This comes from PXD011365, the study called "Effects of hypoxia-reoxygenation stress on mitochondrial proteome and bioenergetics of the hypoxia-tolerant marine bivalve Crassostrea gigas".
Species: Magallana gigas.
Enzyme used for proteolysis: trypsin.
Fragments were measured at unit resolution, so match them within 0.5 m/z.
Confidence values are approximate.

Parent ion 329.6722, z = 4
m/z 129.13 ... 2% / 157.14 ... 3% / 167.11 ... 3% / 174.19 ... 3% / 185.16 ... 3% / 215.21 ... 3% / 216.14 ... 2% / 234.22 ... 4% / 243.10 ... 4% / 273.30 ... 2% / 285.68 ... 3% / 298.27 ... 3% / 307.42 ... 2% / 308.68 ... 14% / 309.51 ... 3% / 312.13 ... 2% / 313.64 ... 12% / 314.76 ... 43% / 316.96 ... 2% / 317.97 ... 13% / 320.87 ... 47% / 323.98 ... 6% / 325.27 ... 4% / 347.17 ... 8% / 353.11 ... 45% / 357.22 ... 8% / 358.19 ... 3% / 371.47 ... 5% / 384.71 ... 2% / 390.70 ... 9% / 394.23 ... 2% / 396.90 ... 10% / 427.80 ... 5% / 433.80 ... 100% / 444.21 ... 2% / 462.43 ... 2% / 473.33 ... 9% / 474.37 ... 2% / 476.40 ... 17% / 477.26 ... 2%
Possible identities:
* QMDSLKEHLSK [99%]
Calculated monoisotopic mass: 1314.6602 Da; Precursor mass error: -0.4 ppm; Cleavages seen: 5 of 10; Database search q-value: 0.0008; Neutral mass: 1314.660 Da; Stretches of unproven order: L5-L9, S10-K11
Fragment annotation:
  234.22 y2
  427.80 y7^2
  314.76 y8^3
  353.11 y9^3
  396.90 y10^3
  308.68 y8-18^3
  476.40 b8-18^2
  390.70 b10^3 or y10-18^3